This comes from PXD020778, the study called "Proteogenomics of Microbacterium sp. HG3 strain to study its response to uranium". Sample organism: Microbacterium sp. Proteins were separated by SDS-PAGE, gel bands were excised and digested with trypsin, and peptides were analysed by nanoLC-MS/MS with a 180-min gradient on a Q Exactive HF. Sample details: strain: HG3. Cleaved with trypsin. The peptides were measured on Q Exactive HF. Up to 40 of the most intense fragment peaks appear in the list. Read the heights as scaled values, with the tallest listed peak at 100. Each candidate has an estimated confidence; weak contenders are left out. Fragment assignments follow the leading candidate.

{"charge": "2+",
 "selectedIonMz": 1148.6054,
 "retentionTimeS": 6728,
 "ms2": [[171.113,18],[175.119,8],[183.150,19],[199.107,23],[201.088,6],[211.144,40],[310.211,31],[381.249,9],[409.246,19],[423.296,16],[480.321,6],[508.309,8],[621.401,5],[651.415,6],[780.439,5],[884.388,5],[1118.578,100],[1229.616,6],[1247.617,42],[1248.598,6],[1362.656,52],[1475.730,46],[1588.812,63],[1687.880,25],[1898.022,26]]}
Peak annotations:
| m/z | ion |
|---|---|
| 171.113 | internal-GL |
| 175.119 | y1 |
| 183.150 | internal-PI-CO |
| 199.107 | internal-PT |
| 201.088 | b2 |
| 211.144 | internal-PI |
| 310.211 | internal-PIV |
| 409.246 | internal-PTPI |
| 423.296 | internal-PIVL |
| 621.401 | internal-PTPIVL |
| 1118.578 | y10 |
| 1229.616 | y11-H2O |
| 1247.617 | y11 |
| 1362.656 | y12 |
| 1475.730 | y13 |
| 1588.812 | y14 |
| 1687.880 | y15 |
| 1898.022 | y17 |
Matches:
1. AEPTPIVLLDEPGGTFWQGLR [90%]
Mods: none
Molecular formula: C106H162N26O31
Calculated monoisotopic mass: 2295.1899 Da
Error: +2.7 ppm
Share of listed intensity explained: 93%
Bond coverage: 9 of 20
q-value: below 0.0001
Order not fixed by the main ion series: A1-E2, P3-T4, P5-I6, P12-L20